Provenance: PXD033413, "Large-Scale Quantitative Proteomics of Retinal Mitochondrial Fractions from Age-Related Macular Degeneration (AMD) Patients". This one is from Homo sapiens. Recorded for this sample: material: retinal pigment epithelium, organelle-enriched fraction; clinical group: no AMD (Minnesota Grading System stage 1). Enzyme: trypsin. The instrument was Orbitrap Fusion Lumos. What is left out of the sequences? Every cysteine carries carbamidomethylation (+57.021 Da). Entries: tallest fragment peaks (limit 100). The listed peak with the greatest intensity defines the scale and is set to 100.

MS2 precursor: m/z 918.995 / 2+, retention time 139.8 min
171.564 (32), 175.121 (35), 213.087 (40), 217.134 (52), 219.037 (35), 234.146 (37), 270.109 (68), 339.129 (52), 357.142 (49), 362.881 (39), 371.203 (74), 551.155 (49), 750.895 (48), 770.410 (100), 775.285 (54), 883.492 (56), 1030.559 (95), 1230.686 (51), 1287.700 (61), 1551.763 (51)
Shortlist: {"[Gln->pyro-Glu]-QLLPDGSLFISNVVHSK": "90%"}
Modifications: cyclisation to pyroglutamate on the N-terminus
Chemical formula: C84H133N21O25
Calculated monoisotopic mass: 1835.9781 Da
Matched intensity: 54%
Protein's organism: Homo sapiens
Precursor neutral mass: 1835.975 Da
Marked peaks: PD internal 213.087; y2+ 234.146; PDG internal 270.109; y3+ 371.203; y7+ 770.410; y8+ 883.492; y9+ 1030.559; y11+ 1230.686; y12+ 1287.700